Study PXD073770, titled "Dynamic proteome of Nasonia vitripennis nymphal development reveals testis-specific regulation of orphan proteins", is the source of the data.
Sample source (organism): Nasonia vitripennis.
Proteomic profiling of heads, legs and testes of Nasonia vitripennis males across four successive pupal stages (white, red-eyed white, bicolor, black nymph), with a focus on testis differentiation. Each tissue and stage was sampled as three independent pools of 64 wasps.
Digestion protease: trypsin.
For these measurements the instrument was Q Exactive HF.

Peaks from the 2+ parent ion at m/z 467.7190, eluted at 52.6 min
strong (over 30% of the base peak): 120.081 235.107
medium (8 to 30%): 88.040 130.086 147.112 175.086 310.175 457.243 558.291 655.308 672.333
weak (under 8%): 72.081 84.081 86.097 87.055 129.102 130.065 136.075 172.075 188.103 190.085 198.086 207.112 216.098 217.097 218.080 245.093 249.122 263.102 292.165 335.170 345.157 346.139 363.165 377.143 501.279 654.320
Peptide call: DFNTFYK
How sure: almost certain
PTMs: none
Elemental formula: C45H59N9O13
Calculated monoisotopic mass: 933.4232 Da
Mass error: +0.2 ppm
Intensity explained: 89%
Bonds covered: 5 of 6
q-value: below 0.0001
Protein's organism: Nasonia vitripennis
Precursor neutral mass: 933.423 Da
What each peak is:
imm K-NH3	84.081
imm N	87.055
a(1)	88.040
imm F	120.081
y(1)-H2O	129.102
y(1)-NH3	130.086
imm Y	136.075
y(1)	147.112
int(NT-CO)	188.103
int(NT-H2O)	198.086
int(NT)	216.098
a(2)	235.107
b(2)-H2O	245.093
int(TF)	249.122
b(2)	263.102
y(2)-H2O	292.165
y(2)	310.175
int(FNT-H2O)	345.157
int(FNT)	363.165
b(3)	377.143
y(3)	457.243
y(4)	558.291
y(5)-H2O	654.320
y(5)-NH3	655.308
y(5)	672.333